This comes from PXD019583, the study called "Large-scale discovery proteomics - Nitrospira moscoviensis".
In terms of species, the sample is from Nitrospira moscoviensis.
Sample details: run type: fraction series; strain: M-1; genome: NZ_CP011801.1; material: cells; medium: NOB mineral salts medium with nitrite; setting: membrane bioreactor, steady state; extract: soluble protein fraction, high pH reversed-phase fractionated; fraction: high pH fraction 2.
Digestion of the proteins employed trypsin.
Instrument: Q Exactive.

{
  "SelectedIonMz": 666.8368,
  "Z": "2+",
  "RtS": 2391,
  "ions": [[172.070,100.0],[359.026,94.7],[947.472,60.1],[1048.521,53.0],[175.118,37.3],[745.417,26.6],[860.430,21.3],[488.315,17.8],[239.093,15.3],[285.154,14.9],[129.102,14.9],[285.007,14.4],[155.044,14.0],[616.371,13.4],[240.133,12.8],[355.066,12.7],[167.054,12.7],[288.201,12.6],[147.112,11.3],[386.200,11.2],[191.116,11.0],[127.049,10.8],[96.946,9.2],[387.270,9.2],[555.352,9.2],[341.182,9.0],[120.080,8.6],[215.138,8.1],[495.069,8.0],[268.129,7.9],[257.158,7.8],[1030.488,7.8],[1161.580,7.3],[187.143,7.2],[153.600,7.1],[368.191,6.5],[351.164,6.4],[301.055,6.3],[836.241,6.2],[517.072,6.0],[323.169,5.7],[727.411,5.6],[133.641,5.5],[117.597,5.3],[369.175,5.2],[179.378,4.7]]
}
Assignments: 175.12 y(1), 288.20 y(2), 387.27 y(3), 488.32 y(4), 616.37 y(5), 745.42 y(6), 947.47 y(8), 1048.52 y(9), 172.07 b(2), 285.15 b(3), 386.20 b(4), 727.41 y(6)-H2O, 155.04 b(2)-NH3, 268.13 b(3)-NH3, 368.19 b(4)-H2O, 369.18 b(4)-NH3, 257.16 a(3), 187.14 int(LT-CO), 215.14 int(LT)
Suggested sequence: GNLTSDEQTVLR
Match confidence: 99%
Close rivals: none
Modified residues: none | Bonds covered: 9 of 11 | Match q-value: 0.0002 | From protein: DUF1844 domain-containing protein (NITMOv2_1111, A0A0K2GAC3) | Protein's organism: Nitrospira moscoviensis | Observed mass: 1331.659 Da